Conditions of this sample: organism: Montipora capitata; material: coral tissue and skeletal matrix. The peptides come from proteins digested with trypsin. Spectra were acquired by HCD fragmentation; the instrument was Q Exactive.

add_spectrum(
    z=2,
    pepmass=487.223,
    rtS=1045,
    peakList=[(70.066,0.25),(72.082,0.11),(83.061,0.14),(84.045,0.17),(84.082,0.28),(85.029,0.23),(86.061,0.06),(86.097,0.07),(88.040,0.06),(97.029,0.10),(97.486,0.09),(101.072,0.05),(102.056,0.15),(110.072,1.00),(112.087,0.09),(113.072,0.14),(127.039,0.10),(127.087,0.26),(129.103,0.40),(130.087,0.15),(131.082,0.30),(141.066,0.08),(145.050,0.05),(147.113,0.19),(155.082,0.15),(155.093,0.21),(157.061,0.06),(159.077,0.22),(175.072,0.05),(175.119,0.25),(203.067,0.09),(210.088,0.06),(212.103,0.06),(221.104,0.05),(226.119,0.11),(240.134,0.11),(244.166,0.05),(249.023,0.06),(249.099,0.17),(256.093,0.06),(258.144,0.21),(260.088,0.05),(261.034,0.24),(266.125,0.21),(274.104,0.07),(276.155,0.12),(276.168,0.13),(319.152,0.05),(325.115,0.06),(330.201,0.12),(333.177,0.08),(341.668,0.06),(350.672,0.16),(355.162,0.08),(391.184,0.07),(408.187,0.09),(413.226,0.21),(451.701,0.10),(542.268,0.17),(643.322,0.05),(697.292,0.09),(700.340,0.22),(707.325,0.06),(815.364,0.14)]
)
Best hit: ASDGTEHTR
Estimated confidence: secure, 99%
Formula: C37H60N14O17
Calculated monoisotopic mass: 972.4261 Da
Share of listed intensity explained: 42%
Order not shown by the fragments: none
Assignments: 84.045 = E-18 immonium; 88.040 = D immonium; 102.056 = E immonium; 110.072 = H immonium; 112.087 = R-17 immonium; 131.082 = a2; 141.066 = b2-18; 159.077 = b2; 175.119 = y1; 256.093 = b3-18; 260.088 = int SDG; 274.104 = b3; 276.168 = y2; 341.668 = y6-18^2+; 350.672 = y6^2+; 408.187 = y7^2+; 413.226 = y3; 451.701 = y8^2+; 542.268 = y4; 643.322 = y5; 700.340 = y6; 815.364 = y7